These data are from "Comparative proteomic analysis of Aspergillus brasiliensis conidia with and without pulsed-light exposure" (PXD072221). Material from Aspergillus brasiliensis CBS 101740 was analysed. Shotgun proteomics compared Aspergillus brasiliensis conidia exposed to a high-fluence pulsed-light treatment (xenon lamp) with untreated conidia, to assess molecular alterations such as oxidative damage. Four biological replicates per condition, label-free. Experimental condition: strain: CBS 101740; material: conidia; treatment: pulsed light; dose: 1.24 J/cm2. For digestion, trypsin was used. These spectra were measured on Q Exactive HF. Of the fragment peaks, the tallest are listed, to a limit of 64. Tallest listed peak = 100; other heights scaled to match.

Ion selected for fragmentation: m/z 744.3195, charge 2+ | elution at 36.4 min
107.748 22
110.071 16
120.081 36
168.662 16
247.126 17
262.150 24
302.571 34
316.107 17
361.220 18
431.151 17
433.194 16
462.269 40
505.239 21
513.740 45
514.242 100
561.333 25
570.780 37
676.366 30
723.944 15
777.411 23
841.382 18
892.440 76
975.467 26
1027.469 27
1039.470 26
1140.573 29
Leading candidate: EGDFM[+15.9949]DTDVTVSR
Probability correct: 0.99
Elemental formula: C60H94N16O26S
Theoretical neutral mass: 1486.6246 Da
Mass error: -0.1 ppm
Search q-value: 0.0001
Taxon: Aspergillus brasiliensis
Observed mass: 1486.624 Da
Stretches of unproven order: E1-F4, S12-R13
What each peak is:
262.150,y2
361.220,y3
462.269,y4
561.333,y5
676.366,y6
777.411,y7
892.440,y8
1039.470,y9
431.151,b4-H2O
120.081,imm(F)